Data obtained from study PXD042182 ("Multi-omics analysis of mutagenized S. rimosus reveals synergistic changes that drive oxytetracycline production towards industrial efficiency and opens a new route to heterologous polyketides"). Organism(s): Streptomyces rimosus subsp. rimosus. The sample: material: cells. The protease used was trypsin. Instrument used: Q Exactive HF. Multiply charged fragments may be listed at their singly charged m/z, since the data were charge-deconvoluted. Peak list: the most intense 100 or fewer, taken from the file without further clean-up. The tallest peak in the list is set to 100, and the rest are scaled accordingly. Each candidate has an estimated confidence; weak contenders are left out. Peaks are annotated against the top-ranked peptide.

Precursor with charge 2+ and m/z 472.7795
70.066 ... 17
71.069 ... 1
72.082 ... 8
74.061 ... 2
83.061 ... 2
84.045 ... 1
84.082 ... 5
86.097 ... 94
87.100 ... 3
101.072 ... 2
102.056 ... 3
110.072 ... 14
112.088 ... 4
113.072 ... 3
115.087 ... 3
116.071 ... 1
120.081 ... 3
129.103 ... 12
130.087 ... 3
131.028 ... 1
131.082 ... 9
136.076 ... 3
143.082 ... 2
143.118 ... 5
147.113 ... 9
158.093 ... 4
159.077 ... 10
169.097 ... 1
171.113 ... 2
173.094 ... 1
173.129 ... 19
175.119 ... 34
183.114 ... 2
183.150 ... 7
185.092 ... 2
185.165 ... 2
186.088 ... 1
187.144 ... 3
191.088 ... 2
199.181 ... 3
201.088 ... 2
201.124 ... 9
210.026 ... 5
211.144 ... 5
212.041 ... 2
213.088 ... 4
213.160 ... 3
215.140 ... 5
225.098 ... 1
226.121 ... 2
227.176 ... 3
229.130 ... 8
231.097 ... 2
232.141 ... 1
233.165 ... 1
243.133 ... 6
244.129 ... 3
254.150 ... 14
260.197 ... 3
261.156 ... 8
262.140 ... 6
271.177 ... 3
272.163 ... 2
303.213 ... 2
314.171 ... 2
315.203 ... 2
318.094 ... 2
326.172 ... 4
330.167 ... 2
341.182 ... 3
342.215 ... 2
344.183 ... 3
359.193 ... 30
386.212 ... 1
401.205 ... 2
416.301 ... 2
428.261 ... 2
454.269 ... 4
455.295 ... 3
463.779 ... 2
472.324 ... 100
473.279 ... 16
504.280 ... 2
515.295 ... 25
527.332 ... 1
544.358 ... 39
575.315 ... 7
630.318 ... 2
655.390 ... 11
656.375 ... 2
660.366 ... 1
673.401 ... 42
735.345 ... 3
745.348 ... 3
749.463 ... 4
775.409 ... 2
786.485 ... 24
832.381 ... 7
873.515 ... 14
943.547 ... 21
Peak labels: y1 +R (175.119); y2 +K (303.213); y3 +L (416.301); y5 +AG (544.358); y6 +E (673.401); y7 +L (786.485); y8 +S (873.515); b2 +AS (159.077); b3 +L (272.163); b4 +E (401.205); y1-17 (158.093); y5-17 (527.332); y6-18 (655.390); y6-17 (656.375); y8-18(2+) (428.261); b3-18 (254.150); a2 (131.082); precursor-18(2+) (463.779); int. GL-28 (143.118); int. GL (171.113); int. EA-28 (173.094); int. SL-28 (173.129); int. SL-18 (183.114); int. EA (201.088); int. SL (201.124); int. LE-28 (215.140); int. LE (243.133); int. LEA (314.171); int. SLE (330.167); immonium E-18 (84.045); immonium K-17 (84.082); immonium L/I (86.097); immonium E (102.056); immonium R-17 (112.088); immonium L/I 13C (87.100)
Rank 1: ASLEAGLKR
Match confidence: near certain
Molecular formula: C40H73N13O13; Calculated mass: 943.5451 Da; Error: -0.7 ppm; Explained intensity: 48%; From protein: DUF885 domain-containing protein (SRIMR7_37235, A0ABY3ZEA7); Organism: Streptomyces rimosus; Order not shown by the fragments: A5-G6